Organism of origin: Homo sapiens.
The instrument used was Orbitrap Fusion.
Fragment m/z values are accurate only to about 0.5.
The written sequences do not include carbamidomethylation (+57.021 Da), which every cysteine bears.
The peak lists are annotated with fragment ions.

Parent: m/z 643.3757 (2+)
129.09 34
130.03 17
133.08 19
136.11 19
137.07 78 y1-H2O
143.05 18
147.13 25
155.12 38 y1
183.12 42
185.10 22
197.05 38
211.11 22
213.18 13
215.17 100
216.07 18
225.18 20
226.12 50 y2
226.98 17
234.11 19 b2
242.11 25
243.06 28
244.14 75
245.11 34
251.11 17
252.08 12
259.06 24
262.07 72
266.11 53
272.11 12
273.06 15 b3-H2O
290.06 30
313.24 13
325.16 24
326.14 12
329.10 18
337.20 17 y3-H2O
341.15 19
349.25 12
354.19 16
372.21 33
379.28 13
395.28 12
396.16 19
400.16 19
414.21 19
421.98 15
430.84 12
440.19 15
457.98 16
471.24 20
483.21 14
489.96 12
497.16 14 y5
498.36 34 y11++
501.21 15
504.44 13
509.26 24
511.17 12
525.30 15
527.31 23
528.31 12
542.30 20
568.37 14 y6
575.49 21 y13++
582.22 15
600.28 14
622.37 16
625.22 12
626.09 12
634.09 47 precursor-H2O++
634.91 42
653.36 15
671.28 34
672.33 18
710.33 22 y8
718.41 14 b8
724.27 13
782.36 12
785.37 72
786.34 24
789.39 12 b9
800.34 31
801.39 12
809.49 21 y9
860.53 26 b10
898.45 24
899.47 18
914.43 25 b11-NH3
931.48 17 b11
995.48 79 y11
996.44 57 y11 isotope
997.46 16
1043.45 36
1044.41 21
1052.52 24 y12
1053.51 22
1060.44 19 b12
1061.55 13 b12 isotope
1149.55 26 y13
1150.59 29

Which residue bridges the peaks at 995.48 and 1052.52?
A gap of 57.04 fits glycine (G), residue mass 57.02.

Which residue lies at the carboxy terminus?
Lysine, symbol K.

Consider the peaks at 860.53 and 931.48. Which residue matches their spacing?
Observed difference: 70.95. Matching residue: alanine (A). Residue mass: 71.04.

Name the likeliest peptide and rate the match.
K[Label:13C(6)15N(2)]PGSVVAAAAAEAK[Label:13C(6)15N(2)] (prob. 0.99)

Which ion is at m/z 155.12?
m/z 155.12 is labelled y1, which refers to the last residue (K), charge 1+.

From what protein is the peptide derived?
Methyl-CpG-binding protein 2 (MECP2, P51608), residues 271 to 284.

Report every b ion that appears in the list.
b2, b8, b9, b10, b11 and b12.